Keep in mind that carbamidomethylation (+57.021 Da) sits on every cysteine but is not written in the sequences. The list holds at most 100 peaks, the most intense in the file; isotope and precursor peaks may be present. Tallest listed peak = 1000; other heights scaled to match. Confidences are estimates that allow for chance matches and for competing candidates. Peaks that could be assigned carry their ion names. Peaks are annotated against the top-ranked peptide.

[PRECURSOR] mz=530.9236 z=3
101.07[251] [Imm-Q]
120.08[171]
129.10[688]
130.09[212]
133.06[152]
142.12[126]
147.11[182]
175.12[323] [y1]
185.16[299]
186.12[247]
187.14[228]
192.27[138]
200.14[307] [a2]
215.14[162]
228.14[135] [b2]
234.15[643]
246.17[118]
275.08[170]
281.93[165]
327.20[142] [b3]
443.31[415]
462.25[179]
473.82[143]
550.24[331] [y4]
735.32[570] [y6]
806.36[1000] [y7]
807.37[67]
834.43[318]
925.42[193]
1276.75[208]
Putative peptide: NLVCNAIAGQSCQR
Confidence: high, 90%
Chemical formula: C62H107N23O22S2; Monoisotopic mass: 1589.7402 Da; Precursor error: +5.5 ppm; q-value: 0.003; From protein: AMP-dependent synthetase/ligase domain-containing protein (HMPREF9195_00215, A0AA87TH25)

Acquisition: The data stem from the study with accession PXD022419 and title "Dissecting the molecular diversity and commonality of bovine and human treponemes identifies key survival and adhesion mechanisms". Sample conditions: material: cell pellet. The proteins had been digested by trypsin. Data acquired on Q Exactive.